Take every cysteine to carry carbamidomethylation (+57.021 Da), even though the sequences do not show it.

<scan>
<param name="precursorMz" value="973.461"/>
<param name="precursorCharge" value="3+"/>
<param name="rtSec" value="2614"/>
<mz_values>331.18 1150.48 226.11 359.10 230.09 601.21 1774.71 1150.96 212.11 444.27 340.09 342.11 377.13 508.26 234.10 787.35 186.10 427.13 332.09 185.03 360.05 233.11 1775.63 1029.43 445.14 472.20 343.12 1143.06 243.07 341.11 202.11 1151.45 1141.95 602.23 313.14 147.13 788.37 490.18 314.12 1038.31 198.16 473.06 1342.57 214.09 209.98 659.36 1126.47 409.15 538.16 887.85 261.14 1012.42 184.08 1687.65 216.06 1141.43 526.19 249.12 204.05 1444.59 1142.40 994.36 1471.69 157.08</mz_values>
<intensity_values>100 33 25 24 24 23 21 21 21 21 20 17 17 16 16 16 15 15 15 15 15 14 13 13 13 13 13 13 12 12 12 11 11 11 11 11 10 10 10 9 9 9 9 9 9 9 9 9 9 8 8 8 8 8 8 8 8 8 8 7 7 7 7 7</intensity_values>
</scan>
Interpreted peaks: 331.18 = y3, 1150.48 = y21(2+), 359.10 = b3-H2O, 230.09 = b2, 601.21 = b5-H2O, 1774.71 = y16, 212.11 = b2-H2O, 444.27 = y4, 377.13 = b3, 234.10 = y2, 787.35 = y7, 427.13 = y4-NH3, 1775.63 = y16 iso1, 1029.43 = y9, 472.20 = b4-H2O, 202.11 = a2, 313.14 = y3-H2O, 147.13 = y1, 788.37 = y7 iso1, 490.18 = b4, 1038.31 = y19(2+), 1342.57 = y12, 659.36 = y6, 1126.47 = y10 or b10-H2O, 887.85 = y16(2+) or b16-H2O(2+), 1012.42 = y9-NH3, 1687.65 = y15, 216.06 = y2-H2O, 1141.43 = y21-H2O(2+), 1471.69 = y13, 157.08 = y3-H2O(2+)
Possible sequences: {"QTFLEPQNSVSSEETDD[Dehydrated]NKQNTLPSK": 0.70, "QTFLEPQNSVSSEETD[Dehydrated]DNKQNTLPSK": 0.15}
The site of the modification is ambiguous.
Measured neutral mass: 2917.361 Da

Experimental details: enzyme=trypsin. Fragmentation method: HCD. Expect fragment mass errors of up to 0.5 m/z.